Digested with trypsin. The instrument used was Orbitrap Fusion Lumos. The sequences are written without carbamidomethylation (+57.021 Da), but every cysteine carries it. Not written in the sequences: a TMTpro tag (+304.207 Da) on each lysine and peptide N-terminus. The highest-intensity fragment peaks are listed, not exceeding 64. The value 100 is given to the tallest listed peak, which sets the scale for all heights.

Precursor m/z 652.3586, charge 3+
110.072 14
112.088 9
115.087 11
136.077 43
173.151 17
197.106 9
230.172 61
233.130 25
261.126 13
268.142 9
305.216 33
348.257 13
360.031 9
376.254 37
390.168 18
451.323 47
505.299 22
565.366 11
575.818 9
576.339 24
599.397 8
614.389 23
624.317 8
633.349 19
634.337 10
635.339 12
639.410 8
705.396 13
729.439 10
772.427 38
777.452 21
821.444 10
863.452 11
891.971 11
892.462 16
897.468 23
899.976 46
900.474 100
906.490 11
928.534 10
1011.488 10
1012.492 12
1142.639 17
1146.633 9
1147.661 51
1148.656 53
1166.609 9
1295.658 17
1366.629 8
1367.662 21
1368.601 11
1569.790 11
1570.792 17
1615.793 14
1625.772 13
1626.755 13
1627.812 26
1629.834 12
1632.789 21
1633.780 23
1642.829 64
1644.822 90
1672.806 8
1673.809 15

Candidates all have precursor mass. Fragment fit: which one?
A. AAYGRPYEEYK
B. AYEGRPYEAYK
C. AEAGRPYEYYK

Candidate C, AEAGRPYEYYK. Series b and y, matched ions: 3 for A, 3 for B and 9 for C.

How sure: confident, 99%
Assigned peaks: imm R-NH3 112.088, imm Y 136.077, cleaved tag 305.216, a1 348.257, b1 376.254, internal PYE 390.168, y1 451.323, b2 505.299, b3 576.339, y2 614.389, b4 633.349, b5-NH3 772.427, y3 777.452, y4 906.490, y6 1166.609